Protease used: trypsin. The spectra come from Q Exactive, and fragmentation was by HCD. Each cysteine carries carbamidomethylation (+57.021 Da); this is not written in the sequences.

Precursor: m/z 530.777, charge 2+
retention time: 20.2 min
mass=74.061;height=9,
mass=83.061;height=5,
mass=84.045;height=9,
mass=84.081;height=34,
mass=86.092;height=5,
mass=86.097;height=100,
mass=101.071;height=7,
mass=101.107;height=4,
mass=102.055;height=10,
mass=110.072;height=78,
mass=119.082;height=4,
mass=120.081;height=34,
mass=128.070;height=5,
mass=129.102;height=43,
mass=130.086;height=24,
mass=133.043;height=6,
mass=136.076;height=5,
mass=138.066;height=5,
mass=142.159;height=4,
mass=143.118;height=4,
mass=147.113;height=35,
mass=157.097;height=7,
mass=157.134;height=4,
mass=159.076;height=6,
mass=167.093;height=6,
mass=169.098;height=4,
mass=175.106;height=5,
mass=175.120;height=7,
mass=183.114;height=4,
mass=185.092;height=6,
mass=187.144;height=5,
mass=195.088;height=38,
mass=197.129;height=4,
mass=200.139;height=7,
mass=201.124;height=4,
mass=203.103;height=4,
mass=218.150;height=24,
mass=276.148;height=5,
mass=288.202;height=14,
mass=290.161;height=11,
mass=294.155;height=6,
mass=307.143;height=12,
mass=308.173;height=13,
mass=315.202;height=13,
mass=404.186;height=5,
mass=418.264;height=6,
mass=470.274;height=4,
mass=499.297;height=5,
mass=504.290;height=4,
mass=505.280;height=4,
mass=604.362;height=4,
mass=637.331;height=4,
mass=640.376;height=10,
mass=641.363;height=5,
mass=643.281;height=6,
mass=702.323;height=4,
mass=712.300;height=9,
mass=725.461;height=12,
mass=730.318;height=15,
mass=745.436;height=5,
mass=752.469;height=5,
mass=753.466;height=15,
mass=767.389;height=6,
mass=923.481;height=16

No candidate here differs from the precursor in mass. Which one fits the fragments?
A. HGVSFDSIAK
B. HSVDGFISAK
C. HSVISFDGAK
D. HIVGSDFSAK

HGVSFDSIAK, listed as A. Tally of matched b and y ions: 9 for A, 5 for B, 3 for C and 3 for D.

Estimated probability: 99%
Annotated peaks:
147.113 → y1 +K
218.150 → y2 +A
418.264 → y4 +SI
767.389 → y7 +SFD
923.481 → y9 +GV
195.088 → b2 +HG
294.155 → b3 +V
643.281 → b6 +SFD
730.318 → b7 +S
129.102 → y1-H2O
130.086 → y1-NH3
200.139 → y2-H2O
201.124 → y2-NH3
276.148 → b3-H2O
712.300 → b7-H2O
167.093 → a2
702.323 → a7
157.097 → int(GV)
84.081 → immonium K-NH3
86.097 → immonium L/I
101.107 → immonium K
110.072 → immonium H
120.081 → immonium F